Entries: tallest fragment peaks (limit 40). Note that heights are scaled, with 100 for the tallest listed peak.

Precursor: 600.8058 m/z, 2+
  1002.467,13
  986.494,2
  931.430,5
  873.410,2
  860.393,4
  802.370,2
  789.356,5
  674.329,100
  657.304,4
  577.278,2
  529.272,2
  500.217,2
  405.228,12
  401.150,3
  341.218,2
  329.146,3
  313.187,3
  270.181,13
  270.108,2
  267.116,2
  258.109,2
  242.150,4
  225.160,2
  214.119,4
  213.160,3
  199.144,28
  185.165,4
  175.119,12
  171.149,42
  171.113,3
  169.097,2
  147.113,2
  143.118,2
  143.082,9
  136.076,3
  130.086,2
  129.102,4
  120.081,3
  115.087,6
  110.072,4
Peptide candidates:
- VVAAADPGDMVR [near certain, 99%]
PTMs: none | Elemental formula: C50H85N15O17S | Calculated mass: 1199.5969 Da | Error: +0.2 ppm | Explained intensity: 89% | Measured neutral mass: 1199.597 Da | Residues the ladder does not order: G8-D9, M10-V11
Fragment assignments: {"115.087": "int AA-CO", "143.082": "int AA", "143.118": "int VA-CO", "171.113": "int VA", "171.149": "a2", "175.119": "y1", "199.144": "b2", "214.119": "int AAA", "242.150": "int VAA", "258.109": "int AAD", "270.108": "int DPG", "270.181": "b3", "313.187": "int VAAA", "329.146": "int AAAD", "341.218": "b4", "401.150": "int PGDM", "405.228": "y3", "500.217": "int PGDMV", "577.278": "y5", "657.304": "y6-NH3", "674.329": "y6", "789.356": "y7", "860.393": "y8", "931.430": "y9", "1002.467": "y10"}

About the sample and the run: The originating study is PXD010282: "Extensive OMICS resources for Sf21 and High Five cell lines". Organisms in this study: Spodoptera frugiperda and Trichoplusia ni. Recorded for this sample: strain: Sf21; material: cells; extract: tryptic peptides, high pH reversed-phase prefractionated; method: MaxQuant Andromeda peak list, HCD FTMS. Proteolytic enzyme: trypsin. These are deconvoluted peaks, so an ion of higher charge, the precursor included, can appear at its 1+ m/z.